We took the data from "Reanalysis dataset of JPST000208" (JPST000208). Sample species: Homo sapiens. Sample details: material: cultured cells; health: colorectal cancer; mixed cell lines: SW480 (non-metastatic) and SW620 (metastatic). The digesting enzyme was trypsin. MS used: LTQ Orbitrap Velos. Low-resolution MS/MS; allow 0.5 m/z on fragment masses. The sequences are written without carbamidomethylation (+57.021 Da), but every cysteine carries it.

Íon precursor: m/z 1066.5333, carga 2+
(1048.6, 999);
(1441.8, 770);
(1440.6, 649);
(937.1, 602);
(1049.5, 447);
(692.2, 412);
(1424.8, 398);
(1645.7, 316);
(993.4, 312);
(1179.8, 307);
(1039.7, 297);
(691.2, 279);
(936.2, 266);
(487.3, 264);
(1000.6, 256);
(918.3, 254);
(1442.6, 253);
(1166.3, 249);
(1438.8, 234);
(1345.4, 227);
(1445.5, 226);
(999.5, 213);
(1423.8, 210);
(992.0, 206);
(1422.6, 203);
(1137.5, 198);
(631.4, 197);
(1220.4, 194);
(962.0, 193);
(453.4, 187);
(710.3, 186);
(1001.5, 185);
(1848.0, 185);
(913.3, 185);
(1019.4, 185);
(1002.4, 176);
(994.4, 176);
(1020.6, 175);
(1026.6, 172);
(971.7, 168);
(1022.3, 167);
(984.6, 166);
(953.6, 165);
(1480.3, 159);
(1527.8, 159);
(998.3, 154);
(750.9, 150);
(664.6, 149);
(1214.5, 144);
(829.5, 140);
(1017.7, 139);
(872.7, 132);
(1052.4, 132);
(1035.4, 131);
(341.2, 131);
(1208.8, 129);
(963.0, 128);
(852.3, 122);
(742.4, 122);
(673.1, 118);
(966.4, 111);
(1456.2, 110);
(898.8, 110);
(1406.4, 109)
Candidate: HANEEEKKAAATTAQEYLK (prob. 0.90)
Theoretical neutral mass: 2131.0546 Da
Share of listed intensity explained: 20%
Backbone bonds with an ion: 6 of 18
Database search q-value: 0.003
Protein's organism: Homo sapiens
Fragment annotation: 691.2 is b13++; 692.2 is b6-H2O; 710.3 is b6; 852.3 is y7; 937.1 is b17++; 953.6 is y8 or y17-H2O++; 966.4 is b8; 993.4 is b18++; 1019.4 is b9-H2O; 1166.3 is y11; 1422.6 is y13; 1423.8 is y13 13C